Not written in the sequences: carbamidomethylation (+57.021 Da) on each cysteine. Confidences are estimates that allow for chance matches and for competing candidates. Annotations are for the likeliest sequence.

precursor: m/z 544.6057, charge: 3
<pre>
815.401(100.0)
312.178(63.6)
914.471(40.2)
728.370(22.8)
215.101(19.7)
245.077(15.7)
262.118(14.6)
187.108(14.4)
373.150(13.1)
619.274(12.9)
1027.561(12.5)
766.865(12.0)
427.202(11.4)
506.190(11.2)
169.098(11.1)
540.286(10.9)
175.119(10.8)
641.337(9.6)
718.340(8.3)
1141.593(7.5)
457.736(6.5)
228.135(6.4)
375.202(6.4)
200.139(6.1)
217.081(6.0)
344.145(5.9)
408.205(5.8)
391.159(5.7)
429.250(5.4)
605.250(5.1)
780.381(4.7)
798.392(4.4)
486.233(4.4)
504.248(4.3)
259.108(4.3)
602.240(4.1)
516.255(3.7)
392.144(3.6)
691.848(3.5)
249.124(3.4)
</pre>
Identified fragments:
175.119	y1
187.108	a2
200.139	int NL-CO
215.101	b2
217.081	int DE-CO
228.135	int NL
245.077	int DE
262.118	int FN
312.178	y2
344.145	b3
373.150	int EFN-H2O
375.202	int FNL
391.159	int EFN
392.144	int DEF
408.205	y7++
427.202	y3
457.736	y8++
504.248	int EFNL
506.190	int DEFN
540.286	y4
605.250	b5
641.337	y5
718.340	b6
728.370	y6
766.865	y13++
815.401	y7
914.471	y8
1027.561	y9
1141.593	y10
Putative peptide: VDEFNLVSSTIDHR [0.99]
Modifications: none
Formula: C70H110N20O25
Theoretical neutral mass: 1630.7951 Da
Precursor mass error: +0.1 ppm
Explained intensity: 88%
Cleavages seen: 13 of 13
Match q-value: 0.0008
Taxon: Arabidopsis thaliana
Neutral mass: 1630.795 Da
Residues the ladder does not order: none

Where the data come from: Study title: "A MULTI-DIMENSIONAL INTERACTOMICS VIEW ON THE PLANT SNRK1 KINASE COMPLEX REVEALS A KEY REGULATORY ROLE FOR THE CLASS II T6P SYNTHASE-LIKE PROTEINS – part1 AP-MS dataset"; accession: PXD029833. Species: Arabidopsis thaliana. Peptides were generated by digestion with trypsin.